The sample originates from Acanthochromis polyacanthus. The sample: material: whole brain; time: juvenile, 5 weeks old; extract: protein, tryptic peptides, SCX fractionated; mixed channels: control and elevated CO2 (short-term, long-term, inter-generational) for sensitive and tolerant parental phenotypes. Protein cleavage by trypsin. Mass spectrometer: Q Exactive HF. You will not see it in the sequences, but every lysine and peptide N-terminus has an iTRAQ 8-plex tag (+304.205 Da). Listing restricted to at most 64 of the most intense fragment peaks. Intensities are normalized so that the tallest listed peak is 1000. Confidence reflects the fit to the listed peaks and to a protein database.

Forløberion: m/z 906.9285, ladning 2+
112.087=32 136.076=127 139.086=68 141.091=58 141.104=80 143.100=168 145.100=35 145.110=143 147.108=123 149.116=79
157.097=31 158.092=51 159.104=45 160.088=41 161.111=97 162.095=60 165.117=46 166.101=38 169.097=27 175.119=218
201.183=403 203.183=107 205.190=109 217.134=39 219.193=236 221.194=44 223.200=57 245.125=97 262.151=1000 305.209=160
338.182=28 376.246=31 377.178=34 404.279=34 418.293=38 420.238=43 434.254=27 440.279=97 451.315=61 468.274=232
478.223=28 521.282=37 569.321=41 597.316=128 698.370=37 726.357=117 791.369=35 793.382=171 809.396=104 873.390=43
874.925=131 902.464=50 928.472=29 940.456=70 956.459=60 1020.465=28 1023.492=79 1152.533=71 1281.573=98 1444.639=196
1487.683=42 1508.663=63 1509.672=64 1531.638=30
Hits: {"YEEM[Oxidation]FPAFTDSR": 0.90}
Modifications: oxidation on M4
Chemical formula: C74[13C]7H117N18[15N]O26S
Monoisotopic mass: 1811.8343 Da
Cleavages seen: 9 of 11
Marked peaks: {"y2": 262.151, "b1": 468.274, "y1": 175.119, "y7": 793.382, "parent-CH4SO^2": 874.925, "b2": 597.316, "imm Y": 136.076, "b3": 726.357, "b4-CH4SO": 809.396, "y11-CH4SO": 1281.573, "y2-NH3": 245.125, "a1": 440.279, "y9-CH4SO": 1023.492, "y10-CH4SO": 1152.533, "y8": 940.456, "b5-CH4SO": 956.459, "y1-NH3": 158.092, "b4": 873.390, "a2": 569.321, "a3": 698.370, "y3": 377.178, "imm R-NH3": 112.087, "y4": 478.223, "b5": 1020.465, "internal PA": 169.097}